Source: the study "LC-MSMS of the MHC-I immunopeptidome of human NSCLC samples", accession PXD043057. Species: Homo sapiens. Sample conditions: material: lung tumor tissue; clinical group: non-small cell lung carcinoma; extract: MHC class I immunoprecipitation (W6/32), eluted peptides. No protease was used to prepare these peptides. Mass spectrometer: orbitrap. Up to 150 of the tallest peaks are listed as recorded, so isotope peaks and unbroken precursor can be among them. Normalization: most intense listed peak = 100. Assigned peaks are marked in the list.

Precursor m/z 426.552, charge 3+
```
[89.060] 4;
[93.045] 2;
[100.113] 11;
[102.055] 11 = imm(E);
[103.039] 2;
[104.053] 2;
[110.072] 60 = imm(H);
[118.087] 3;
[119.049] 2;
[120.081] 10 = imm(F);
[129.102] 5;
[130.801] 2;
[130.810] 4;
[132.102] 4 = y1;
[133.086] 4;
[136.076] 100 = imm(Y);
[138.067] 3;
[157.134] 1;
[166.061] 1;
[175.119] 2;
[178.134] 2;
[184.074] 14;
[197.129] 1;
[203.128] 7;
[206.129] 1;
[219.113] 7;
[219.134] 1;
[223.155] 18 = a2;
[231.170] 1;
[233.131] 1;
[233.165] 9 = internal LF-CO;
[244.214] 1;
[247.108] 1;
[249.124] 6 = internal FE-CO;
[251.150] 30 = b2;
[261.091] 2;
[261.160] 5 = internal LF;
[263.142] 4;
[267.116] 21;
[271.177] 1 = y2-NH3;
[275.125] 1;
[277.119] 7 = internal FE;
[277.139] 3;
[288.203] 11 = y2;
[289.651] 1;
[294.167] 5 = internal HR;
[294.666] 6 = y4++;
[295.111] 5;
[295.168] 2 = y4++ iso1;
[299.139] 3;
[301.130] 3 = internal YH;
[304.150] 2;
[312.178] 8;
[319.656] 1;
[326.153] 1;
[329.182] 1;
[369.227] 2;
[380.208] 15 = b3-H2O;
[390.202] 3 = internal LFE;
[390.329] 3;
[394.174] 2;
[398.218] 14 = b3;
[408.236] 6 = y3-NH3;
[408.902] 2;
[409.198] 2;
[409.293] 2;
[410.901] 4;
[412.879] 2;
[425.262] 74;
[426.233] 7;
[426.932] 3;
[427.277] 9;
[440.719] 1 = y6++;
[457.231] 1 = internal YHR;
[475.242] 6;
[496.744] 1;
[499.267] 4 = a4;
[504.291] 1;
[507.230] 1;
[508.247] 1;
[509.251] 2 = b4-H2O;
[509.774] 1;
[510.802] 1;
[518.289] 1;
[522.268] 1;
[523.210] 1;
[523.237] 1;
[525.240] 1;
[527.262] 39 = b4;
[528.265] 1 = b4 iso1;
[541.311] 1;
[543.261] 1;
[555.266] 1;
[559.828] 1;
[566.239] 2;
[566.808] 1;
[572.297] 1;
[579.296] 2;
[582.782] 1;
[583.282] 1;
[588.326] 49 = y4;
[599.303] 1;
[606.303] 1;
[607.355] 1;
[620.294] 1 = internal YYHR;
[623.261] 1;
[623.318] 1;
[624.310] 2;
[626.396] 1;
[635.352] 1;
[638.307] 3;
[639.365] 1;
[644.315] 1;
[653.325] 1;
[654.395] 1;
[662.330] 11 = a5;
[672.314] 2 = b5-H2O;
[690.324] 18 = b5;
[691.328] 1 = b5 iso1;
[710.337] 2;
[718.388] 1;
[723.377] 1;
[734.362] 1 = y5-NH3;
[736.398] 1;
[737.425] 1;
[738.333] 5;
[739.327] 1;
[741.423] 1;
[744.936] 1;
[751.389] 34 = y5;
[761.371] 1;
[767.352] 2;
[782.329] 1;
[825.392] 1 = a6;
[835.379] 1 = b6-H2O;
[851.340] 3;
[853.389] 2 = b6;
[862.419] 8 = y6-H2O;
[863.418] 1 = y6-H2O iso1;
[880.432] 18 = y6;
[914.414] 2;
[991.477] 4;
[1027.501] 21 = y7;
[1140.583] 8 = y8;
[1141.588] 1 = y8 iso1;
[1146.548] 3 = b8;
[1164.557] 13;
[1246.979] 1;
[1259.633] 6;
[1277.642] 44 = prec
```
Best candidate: HLFEYYHRL (very strong, 99%)
Modifications: none
Matched intensity: 65%
Backbone bonds with an ion: 8 of 8
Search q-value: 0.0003